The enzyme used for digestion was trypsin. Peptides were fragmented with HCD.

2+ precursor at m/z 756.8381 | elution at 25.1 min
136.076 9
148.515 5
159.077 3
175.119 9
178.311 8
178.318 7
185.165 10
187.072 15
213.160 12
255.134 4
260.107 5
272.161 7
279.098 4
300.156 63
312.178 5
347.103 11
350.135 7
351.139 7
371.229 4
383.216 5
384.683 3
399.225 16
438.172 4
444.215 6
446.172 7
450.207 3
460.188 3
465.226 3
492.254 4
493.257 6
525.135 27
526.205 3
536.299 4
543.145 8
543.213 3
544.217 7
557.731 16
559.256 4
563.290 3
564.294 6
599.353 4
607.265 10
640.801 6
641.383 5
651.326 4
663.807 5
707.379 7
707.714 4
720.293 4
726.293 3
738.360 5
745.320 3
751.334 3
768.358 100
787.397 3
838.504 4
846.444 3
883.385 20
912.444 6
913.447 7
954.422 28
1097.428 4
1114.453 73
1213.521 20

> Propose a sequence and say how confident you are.
DALVC(+57.02)ADPC(+57.02)QAHR
Posterior probability: 0.99

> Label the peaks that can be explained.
{"159.077": "a_2", "175.119": "y_1", "185.165": "int. LV-CO", "187.072": "b_2", "213.160": "int. LV", "260.107": "int. VC(+57.02)", "272.161": "a_3", "300.156": "b_3", "312.178": "y_2", "347.103": "int. C(+57.02)AD", "371.229": "a_4", "383.216": "y_3", "384.683": "y_6++", "399.225": "b_4", "446.172": "int. VC(+57.02)AD", "557.731": "y_9++", "559.256": "b_5", "607.265": "y_10++", "663.807": "y_11++", "745.320": "b_7", "751.334": "y_6-NH3", "768.358": "y_6", "883.385": "y_7", "954.422": "y_8", "1097.428": "y_9-NH3", "1114.453": "y_9", "1213.521": "y_10"}

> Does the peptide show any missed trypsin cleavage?
Zero missed sites.

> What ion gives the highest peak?
For m/z 768.358, the assignment is y_6: the last 6 residues (PCQAHR), charge 1+.